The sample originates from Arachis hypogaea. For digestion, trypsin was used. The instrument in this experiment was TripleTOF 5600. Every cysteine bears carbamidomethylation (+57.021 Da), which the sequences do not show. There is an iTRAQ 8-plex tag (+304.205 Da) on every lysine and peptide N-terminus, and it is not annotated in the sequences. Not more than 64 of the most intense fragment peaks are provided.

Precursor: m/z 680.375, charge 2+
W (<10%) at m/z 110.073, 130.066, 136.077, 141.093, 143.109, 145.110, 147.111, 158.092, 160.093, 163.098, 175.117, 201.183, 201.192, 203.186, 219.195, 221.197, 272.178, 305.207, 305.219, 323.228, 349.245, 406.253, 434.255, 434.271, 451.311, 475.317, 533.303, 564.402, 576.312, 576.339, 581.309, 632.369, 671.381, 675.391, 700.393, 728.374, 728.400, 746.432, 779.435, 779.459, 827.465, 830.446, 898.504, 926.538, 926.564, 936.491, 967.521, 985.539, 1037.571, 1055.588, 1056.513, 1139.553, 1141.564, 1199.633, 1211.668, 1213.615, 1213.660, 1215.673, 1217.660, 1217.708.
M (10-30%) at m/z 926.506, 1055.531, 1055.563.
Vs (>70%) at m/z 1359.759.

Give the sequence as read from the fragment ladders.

The precursor at m/z 680.375 with charge 2+ has a neutral mass of 1358.735 Da.

y ions in order from the C-terminus, measured from water plus a proton (19.018):
y1 175.117: +156.099 = R
y 533.303: +358.186 = an unassigned stretch
y 632.369: +99.066 = V
y 779.435: +147.066 = F
y 926.506: +147.071 = F
Subtract the last y ion from the whole peptide (MH+): 433.24 = E with the terminal +304.21

b series, reading in from the N-terminus, initial value a proton (1.007):
b1 434.255: +433.248 = E with the terminal +304.21
b3 728.400: +294.145 = a gap consistent with F + F
b4 827.465: +99.065 = V
b5 898.504: +71.039 = A
b6 985.539: +87.035 = S
Mass difference, last b ion to MH+ minus H2O: 356.19 = an unassigned stretch

Given the precursor mass, the b ion at 985.539 and the y ion at 175.117 break bonds that are 200.09 apart: possibly A + E (order not shown)

Together the steps give EFFVAS<gap 200.09>R, with each open stretch written as its mass.

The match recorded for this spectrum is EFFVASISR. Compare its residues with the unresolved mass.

IS accounts for the 200.09 gap (calc. 200.116).
Its calculated mass is 1358.750 Da, and the precursor gives 1358.735.

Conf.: secure
Fragment ions:
- 175.117: y1
- 533.303: y5
- 632.369: y6
- 779.435: y7
- 926.506: y8
- 434.255: b1
- 728.400: b3
- 827.465: b4
- 898.504: b5
- 985.539: b6
- 158.092: y1-NH3
- 967.521: b6-H2O
- 406.253: a1
- 700.393: a3
- 671.381: prec-H2O++
- 1359.759: prec